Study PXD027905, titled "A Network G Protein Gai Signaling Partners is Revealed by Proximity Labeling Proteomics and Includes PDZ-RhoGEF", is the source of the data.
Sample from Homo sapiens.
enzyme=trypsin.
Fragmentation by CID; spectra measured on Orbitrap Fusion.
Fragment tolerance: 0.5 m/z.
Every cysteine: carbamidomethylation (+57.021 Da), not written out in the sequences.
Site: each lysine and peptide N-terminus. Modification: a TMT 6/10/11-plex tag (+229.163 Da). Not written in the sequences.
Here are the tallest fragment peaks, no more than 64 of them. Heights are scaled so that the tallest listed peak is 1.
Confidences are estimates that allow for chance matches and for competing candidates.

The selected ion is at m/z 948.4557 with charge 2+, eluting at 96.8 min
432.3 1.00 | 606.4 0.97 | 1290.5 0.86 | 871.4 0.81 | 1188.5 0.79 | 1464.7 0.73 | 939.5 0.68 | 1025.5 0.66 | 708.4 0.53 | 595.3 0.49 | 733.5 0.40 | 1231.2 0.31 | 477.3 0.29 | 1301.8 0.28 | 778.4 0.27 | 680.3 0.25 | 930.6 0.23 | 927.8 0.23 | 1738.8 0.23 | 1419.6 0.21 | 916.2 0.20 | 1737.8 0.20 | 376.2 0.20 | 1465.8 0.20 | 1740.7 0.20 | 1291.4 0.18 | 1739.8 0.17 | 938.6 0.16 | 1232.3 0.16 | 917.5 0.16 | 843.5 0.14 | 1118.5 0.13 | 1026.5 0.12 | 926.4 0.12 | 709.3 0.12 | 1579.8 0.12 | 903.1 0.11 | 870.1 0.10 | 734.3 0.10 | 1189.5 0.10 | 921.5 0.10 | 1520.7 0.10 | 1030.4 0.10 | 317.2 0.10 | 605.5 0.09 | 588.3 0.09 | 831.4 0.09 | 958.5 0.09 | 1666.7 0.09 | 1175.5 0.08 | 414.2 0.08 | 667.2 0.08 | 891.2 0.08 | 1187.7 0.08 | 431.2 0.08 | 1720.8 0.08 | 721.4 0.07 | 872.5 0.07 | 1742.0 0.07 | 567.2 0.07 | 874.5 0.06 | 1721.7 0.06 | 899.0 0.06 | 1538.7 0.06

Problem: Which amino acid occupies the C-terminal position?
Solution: The residue is lysine (K).

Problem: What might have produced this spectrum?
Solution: SDYLYSCGDETK
Estimated confidence: 0.99
Next best: n/a

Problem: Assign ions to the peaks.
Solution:
b1+ 317.2
y1+ 376.2
b2-H2O+ 414.2
b2+ 432.3
y2+ 477.3
a3+ 567.2
y3-H2O+ 588.3
b3+ 595.3
y3+ 606.4
a4+ 680.3
b4+ 708.4
b4+ 13C 709.3
y4+ 721.4
y5+ 778.4
a5+ 843.5
b5+ 871.4
b5+ 13C 872.5
y6-NH3+ 921.5
y6+ 938.6
p-H2O++ 939.5
b6+ 958.5
y7+ 1025.5
y7+ 13C 1026.5
b7+ 1118.5
b8+ 1175.5
y8+ 1188.5
y8+ 13C 1189.5
b9+ 1290.5
b9+ 13C 1291.4
y9+ 1301.8
b10+ 1419.6
y10+ 1464.7
y10+ 13C 1465.8
b11+ 1520.7
y11+ 1579.8